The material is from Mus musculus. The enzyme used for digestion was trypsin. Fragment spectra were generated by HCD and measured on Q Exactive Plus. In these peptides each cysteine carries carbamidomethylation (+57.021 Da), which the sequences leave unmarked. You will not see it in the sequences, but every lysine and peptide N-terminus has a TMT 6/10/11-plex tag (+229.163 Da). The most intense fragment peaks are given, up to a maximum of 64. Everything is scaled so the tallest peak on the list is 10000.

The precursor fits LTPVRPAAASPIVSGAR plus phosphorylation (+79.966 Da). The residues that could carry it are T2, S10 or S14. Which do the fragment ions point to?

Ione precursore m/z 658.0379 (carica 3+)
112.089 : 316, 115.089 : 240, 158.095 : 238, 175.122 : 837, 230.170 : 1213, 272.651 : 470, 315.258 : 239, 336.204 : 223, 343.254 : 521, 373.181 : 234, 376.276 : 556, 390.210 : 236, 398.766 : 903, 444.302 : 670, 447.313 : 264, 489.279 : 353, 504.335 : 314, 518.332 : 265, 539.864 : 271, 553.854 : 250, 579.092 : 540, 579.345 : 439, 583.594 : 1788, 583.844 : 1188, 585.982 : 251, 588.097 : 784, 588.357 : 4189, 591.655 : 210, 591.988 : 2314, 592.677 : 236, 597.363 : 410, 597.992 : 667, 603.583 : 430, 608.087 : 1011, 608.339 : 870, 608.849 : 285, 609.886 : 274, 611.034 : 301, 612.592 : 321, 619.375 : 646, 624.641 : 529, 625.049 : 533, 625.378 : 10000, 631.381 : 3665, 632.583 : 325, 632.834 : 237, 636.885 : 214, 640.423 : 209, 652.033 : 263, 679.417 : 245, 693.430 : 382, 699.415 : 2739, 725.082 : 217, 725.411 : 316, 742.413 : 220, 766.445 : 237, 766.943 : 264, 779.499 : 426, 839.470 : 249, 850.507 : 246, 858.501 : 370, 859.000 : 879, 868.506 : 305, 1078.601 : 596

The modification is placed on S10, which gives LTPVRPAAAS(ph)PIVSGAR. It is S10, and not S14, that fits y4 at 390.210, y5 at 489.279 and y7 at 699.415. S10 accounts for b5++ at 398.766, b2 at 444.302 and b8++ at 518.332, which T2 cannot do.

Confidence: 0.99
Labelled peaks:
m/z 175.122: y1
m/z 390.210: y4
m/z 489.279: y5
m/z 699.415: y7
m/z 343.254: b1
m/z 444.302: b2
m/z 640.423: b4
m/z 398.766: b5++
m/z 518.332: b8++
m/z 553.854: b9++
m/z 742.413: b12++
m/z 158.095: y1-NH3
m/z 373.181: y4-NH3
m/z 839.470: y9-H3PO4
m/z 1078.601: y12-H3PO4
m/z 766.445: y16-H3PO4++
m/z 779.499: b5-NH3
m/z 588.357: b10-H3PO4++
m/z 636.885: b11-H3PO4++
m/z 693.430: b12-H3PO4++
m/z 850.507: b16-H3PO4++
m/z 315.258: a1
m/z 625.378: precursor-H3PO4+++
m/z 652.033: precursor-H2O+++
m/z 230.170: whole tag
m/z 766.943: y16-H3PO4++ isotope